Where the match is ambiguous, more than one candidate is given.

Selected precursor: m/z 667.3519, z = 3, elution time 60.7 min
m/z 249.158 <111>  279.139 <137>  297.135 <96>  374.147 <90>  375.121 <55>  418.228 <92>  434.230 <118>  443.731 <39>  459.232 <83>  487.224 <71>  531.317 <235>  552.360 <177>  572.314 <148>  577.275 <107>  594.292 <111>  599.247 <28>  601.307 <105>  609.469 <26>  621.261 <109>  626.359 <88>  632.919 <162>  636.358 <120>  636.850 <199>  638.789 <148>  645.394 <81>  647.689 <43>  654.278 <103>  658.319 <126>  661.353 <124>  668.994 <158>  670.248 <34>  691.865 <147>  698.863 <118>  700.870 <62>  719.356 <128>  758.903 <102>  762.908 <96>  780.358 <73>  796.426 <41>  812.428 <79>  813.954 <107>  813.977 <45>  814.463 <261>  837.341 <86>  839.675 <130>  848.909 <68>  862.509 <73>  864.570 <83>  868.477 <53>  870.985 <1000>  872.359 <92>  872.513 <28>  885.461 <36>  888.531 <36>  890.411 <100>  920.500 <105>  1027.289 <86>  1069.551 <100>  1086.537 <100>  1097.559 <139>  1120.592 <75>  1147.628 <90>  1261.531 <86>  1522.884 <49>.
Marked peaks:
870.985,y16^2
531.317,y5
691.865,y13-18^2
661.353,precursor-18^3
636.358,y12^2
434.230,b7-18^2
813.954,y15^2
920.500,y17^2
418.228,y4
374.147,b3
487.224,b4
700.870,y13^2
885.461,b7
Match: C(cam)VNLLERPTSGEIIVDGK
Match confidence: 99%
Modified residues: carbamidomethylation on C1
Theoretical neutral mass: 1999.0408 Da
Precursor error: -3.5 ppm
Explained intensity: 32%
Bond coverage: 9 of 17
Neutral mass: 1999.034 Da
Order not fixed by the main ion series: P8-I13, V15-K18

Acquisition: The sample comes from Flavobacterium johnsoniae. Sample details: medium: CYE medium. The proteins underwent trypsin digestion. Which instrument? timsTOF Pro.